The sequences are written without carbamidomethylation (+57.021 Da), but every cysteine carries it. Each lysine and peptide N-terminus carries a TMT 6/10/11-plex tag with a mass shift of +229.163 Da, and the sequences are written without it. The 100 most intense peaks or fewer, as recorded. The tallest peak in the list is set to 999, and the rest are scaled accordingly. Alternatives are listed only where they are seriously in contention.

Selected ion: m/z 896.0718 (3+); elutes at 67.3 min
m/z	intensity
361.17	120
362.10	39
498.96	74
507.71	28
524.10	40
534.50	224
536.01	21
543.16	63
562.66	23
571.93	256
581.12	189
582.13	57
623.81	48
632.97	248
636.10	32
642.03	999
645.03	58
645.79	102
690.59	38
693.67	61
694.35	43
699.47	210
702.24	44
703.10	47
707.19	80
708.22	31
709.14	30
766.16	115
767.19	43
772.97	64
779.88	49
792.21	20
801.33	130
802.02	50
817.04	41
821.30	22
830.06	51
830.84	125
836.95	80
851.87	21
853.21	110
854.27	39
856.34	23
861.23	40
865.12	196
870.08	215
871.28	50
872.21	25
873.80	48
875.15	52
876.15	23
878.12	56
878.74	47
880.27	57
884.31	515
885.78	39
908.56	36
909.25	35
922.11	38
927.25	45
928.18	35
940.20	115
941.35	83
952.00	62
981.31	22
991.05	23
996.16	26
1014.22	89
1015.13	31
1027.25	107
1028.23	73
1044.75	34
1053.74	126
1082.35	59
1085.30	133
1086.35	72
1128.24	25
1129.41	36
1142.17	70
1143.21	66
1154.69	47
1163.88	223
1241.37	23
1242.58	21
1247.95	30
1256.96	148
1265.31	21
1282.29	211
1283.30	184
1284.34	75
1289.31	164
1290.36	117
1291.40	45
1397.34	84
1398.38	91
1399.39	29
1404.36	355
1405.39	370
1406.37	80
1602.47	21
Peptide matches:
  QYDAYGSAGFDPGTSSSGQGYWR (99%)
Molecular formula: C116[13C]4H165N30[15N]O40; Precursor mass error: +0.0 ppm; Share of listed intensity explained: 59%; Backbone bonds with an ion: 17 of 22; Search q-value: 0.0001; From protein: DnaJ homolog subfamily A member 3, mitochondrial (Dnaja3, Q99M87); Neutral mass: 2685.194 Da; Residues whose order the peaks leave open: Q1-D3, G9-F10, P12-G13, G18-Q19
Peaks accounted for:
642.03 y12²⁺
1405.39 b11+i
1404.36 b11
1163.88 b21²⁺
870.08 b5
1282.29 y12
699.47 y13²⁺
581.12 y4
1283.30 y12+i
1289.31 b10
1256.96 b22²⁺
1085.30 b8
801.33 y15²⁺
1053.74 b19²⁺
830.84 b14²⁺
361.17 y2
1290.36 b10+i
766.16 y6
940.20 y8
853.21 y7
1027.25 y9
1398.38 y13+i
1014.22 b7
1397.34 y13
941.35 y8+i
707.19 b4
1028.23 y9+i
1086.35 b8+i
582.13 y4+i
880.27 y17²⁺
871.28 b5+i
927.25 b6
767.19 y6+i
524.10 y3
362.10 y2+i
854.27 y7+i
636.10 b3
1015.13 b7+i
708.22 b4+i
1128.24 y10

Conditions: The sample comes from Mus musculus. The study asks how loss of sacsin, the protein mutated in the inherited cerebellar ataxia ARSACS, causes cellular deficits. Sacsin knockout and wild type human SH-SY5Y cells and mouse primary cortical neurons were profiled by proteome, phosphoproteome, kinome and surfaceome analyses. The single run here is a TMT-multiplexed primary neuron proteome search result that combines both genotypes. Proteolysis: trypsin. The spectra were recorded with CID fragmentation. Expect fragment mass errors of up to 0.5 m/z.